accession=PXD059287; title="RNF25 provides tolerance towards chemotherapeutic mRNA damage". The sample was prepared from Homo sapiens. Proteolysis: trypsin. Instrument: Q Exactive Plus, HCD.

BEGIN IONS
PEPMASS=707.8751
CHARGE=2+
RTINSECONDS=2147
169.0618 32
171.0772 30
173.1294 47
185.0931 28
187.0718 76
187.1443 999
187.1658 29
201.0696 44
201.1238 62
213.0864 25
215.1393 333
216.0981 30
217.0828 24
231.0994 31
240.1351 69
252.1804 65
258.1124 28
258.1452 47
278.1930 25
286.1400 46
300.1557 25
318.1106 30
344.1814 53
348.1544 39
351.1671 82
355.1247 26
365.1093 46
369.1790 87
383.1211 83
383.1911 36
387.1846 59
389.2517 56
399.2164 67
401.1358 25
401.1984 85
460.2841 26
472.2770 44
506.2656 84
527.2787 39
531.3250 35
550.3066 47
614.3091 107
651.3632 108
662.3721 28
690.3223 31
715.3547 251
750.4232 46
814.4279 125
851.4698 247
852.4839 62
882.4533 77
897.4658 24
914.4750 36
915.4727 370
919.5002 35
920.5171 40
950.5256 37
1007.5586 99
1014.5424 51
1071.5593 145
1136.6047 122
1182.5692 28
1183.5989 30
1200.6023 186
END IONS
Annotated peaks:
252.1804,y2+ +PK[Label:13C(6)15N(2)]
399.2164,y3+ +M[Oxidation]
527.2787,y4+ +Q
614.3091,y5+ +S
715.3547,y6+ +T
814.4279,y7+ +V
915.4727,y8+ +T
1014.5424,y9+ +V
1071.5593,y10+ +G
1200.6023,y11+ +E
215.1393,b2+ +TI
344.1814,b3+ +E
401.1984,b4+ +G
550.3066,y5-CH4SO+
750.4232,y7-CH4SO+
851.4698,y8-CH4SO+
897.4658,y8-H2O+
1007.5586,y10-CH4SO+
1136.6047,y11-CH4SO+
383.1911,b4-H2O+
187.1443,a2+
169.0618,internal-EG-H2O
173.1294,internal-VT-CO
187.0718,internal-EG
201.1238,internal-VT
216.0981,internal-SQ
240.1351,internal-GVT-H2O
258.1452,internal-GVT
286.1400,internal-EGV
300.1557,internal-IEG
Suggested sequence: TIEGVTVTSQM[Oxidation]PK[Label:13C(6)15N(2)] (confident)
Modified residues: oxidation on M11 and a heavy SILAC label on K13; Formula: C53[13C]6H103N13[15N]2O22S; Calculated monoisotopic mass: 1413.7265 Da; Mass error: +6.5 ppm; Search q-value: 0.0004; Protein's organism: Homo sapiens; Residues whose order the peaks leave open: T1-I2, P12-K13